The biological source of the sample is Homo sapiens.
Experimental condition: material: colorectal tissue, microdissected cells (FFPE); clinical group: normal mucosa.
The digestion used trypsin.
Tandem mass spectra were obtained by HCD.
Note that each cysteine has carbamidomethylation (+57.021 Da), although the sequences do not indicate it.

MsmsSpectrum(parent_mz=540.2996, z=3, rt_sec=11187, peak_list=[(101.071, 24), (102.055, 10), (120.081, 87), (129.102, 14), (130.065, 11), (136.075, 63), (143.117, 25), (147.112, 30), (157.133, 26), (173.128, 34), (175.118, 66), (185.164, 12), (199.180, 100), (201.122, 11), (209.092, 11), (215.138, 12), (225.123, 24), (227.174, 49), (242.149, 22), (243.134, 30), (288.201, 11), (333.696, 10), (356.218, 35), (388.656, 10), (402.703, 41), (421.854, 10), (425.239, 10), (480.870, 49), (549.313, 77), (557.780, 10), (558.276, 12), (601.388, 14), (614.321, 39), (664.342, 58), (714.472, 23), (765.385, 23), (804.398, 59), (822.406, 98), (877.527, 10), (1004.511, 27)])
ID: LLELQSIGTN[Deamidated]NFLR [confident]
Precursor mass error: +2.7 ppm
Matched intensity: 70%
Protein match: Mitochondrial proton/calcium exchanger protein (LETM1, O95202)
Position in protein: 332-345
Organism: Homo sapiens
Measured neutral mass: 1617.877 Da
Order taken from the database: L4-I7, N11-F12
Fragment ions: 101.071 immonium Q, 102.055 immonium E, 120.081 immonium F, 173.128 internal SI-CO, 175.118 y1, 199.180 a2, 201.122 internal SI, 215.138 internal LE-CO, 225.123 internal LE-H2O, 227.174 b2, 242.149 internal LQ, 243.134 internal LE, 288.201 y2, 356.218 b3, 402.703 y7-H2O++, 549.313 y4, 664.342 y5, 765.385 y6, 804.398 y7-H2O, 822.406 y7, 1004.511 y9-H2O